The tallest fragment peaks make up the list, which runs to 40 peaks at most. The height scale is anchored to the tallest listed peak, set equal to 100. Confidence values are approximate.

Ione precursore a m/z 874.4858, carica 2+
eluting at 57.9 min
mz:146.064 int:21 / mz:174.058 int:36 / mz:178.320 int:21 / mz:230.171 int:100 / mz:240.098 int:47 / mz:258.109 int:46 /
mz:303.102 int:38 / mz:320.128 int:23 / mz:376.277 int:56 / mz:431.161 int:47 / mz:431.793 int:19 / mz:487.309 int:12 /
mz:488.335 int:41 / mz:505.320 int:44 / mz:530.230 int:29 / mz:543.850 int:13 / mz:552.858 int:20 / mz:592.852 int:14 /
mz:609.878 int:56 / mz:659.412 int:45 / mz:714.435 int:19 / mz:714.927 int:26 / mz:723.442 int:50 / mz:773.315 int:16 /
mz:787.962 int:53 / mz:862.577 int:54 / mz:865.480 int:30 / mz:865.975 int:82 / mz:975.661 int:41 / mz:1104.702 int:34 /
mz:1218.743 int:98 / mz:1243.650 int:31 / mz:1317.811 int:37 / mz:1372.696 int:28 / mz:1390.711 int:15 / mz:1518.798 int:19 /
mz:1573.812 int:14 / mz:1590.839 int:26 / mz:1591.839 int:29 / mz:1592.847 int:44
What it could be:
#1 [+42.0106]-MEQVNELK[+229.1629]EK[+229.1629] (prob. 99%)
Mods: acetylation on the N-terminus, a TMT 6/10/11-plex tag on K8 and a TMT 6/10/11-plex tag on K10; Calculated monoisotopic mass: 1746.9592 Da; Bond coverage: 9 of 9; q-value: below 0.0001; Source protein: Stress-induced-phosphoprotein 1 (STIP1, P31948); Position in protein: 1-10; Taxon: Homo sapiens; Order not fixed by the main ion series: none
Ions assigned: tag ion (230.171), y6 (1218.743), parent-NH3++ (865.975), y1 (376.277), y6++ (609.878), y3 (862.577), y9++ (787.962), y8++ (723.442), EQ-H2O internal (240.098), b3 (431.161), EQ internal (258.109), y7++ (659.412), y2 (505.320), y4 (975.661), b2 (303.102), y7 (1317.811), b1 (174.058), y5 (1104.702), b8 (1243.650), parent-H2O++ (865.480), b4 (530.230), b9 (1372.696), y8-NH3++ (714.927), a1 (146.064), y5++ (552.858), y8-H2O++ (714.435), b6 (773.315), y5-H2O++ (543.850), y2-H2O (487.309)

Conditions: Taxon: Homo sapiens. Sample conditions: material: cultured cells. The digestion used trypsin. For these measurements the instrument was Orbitrap Fusion Lumos and fragmentation was done by HCD.